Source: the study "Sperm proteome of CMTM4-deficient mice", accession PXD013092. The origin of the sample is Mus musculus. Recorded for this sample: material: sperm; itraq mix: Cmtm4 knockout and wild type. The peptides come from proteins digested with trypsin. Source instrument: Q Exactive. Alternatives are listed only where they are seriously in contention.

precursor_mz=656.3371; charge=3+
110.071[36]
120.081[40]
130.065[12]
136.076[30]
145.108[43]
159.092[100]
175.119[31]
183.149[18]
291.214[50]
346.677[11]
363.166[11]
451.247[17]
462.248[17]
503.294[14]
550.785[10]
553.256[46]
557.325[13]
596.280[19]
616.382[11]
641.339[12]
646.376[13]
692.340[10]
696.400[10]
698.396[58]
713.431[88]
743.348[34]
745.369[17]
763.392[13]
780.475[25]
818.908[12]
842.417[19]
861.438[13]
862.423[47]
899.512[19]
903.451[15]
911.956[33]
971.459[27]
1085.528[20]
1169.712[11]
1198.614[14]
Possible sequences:
  [iTRAQ4plex]-FTC[Carbamidomethyl]PLTGM[Oxidation]WPINTLR - 99%
Molecular formula: C86[13C]3H139N22[15N]O23S2
Calculated mass: 1965.9927 Da
Mass error: -1.6 ppm
Backbone bonds with an ion: 7 of 14
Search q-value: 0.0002
Identified fragments:
110.071[36] ?
120.081[40] immonium F
130.065[12] ?
136.076[30] ?
145.108[43] tag ion
159.092[100] immonium W
175.119[31] y1
183.149[18] ?
291.214[50] ?
346.677[11] ?
363.166[11] ?
451.247[17] ?
462.248[17] ?
503.294[14] y4
550.785[10] ?
553.256[46] b3
557.325[13] ?
596.280[19] ?
616.382[11] y5
641.339[12] ?
646.376[13] ?
692.340[10] ?
696.400[10] y6-NH3
698.396[58] ?
713.431[88] y6
743.348[34] ?
745.369[17] ?
763.392[13] b5
780.475[25] ?
818.908[12] ?
842.417[19] ?
861.438[13] ?
862.423[47] ?
899.512[19] y7
903.451[15] b7-H2O
911.956[33] ?
971.459[27] ?
1085.528[20] ?
1169.712[11] ?
1198.614[14] ?